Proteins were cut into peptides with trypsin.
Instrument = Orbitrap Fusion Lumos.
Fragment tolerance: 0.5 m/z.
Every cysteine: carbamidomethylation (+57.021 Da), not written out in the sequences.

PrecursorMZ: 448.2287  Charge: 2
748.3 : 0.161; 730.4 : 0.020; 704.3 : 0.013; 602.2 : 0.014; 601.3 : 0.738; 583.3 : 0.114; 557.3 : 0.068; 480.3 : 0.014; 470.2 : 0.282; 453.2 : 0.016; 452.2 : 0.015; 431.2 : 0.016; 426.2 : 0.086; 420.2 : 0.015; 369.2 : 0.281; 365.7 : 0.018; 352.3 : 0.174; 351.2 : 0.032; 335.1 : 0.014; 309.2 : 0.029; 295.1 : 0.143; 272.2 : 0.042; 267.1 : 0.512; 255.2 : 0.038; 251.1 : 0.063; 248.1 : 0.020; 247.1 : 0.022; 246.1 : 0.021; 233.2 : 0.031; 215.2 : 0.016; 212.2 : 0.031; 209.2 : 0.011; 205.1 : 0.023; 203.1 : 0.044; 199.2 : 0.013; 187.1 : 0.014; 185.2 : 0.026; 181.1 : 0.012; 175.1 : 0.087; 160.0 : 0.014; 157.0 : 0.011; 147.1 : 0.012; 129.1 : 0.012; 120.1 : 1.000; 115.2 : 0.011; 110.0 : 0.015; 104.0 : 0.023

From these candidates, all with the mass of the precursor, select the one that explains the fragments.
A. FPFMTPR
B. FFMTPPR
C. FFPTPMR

B
Ion types: b and y; matched: 3 for A, 8 for B and 4 for C.

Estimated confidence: 99%
Ions assigned: 104.0 (imm. M) | 175.1 (y1) | 255.2 (y2-NH3) | 267.1 (a2) | 272.2 (y2) | 295.1 (b2) | 351.2 (y3-H2O) | 352.3 (y3-NH3) | 369.2 (y3) | 426.2 (b3) | 470.2 (y4) | 583.3 (y5-H2O) | 601.3 (y5) | 602.2 (y5 13C) | 748.3 (y6)